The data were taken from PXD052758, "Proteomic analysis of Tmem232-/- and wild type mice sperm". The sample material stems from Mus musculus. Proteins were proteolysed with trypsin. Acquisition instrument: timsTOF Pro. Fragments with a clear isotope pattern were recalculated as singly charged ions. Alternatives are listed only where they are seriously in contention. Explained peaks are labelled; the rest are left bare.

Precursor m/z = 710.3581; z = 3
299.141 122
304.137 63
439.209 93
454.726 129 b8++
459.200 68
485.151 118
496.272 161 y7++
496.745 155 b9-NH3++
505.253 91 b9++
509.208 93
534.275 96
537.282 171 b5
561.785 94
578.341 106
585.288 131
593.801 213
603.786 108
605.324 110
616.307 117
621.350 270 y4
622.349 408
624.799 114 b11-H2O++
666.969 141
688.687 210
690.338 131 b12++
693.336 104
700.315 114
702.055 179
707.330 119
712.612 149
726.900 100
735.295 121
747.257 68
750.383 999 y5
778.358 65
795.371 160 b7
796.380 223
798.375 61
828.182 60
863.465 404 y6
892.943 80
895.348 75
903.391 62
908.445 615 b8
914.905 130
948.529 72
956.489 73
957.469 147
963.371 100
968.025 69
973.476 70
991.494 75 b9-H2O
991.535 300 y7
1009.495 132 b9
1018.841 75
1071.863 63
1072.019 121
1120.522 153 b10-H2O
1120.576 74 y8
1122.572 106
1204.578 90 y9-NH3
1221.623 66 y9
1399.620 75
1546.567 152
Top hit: HTQAVEELTEQLEQFK[Carbamyl]R
Match probability: 90%
Competing matches: -
Modifications: carbamylation on K16
Theoretical neutral mass: 2128.0549 Da
Matched intensity: 46%
Source protein: Myosin-11 (Myh11, O08638)
Location: 1201-1217
Neutral mass: 2128.052 Da
Residues whose order the peaks leave open: H1-V5, Q14-R17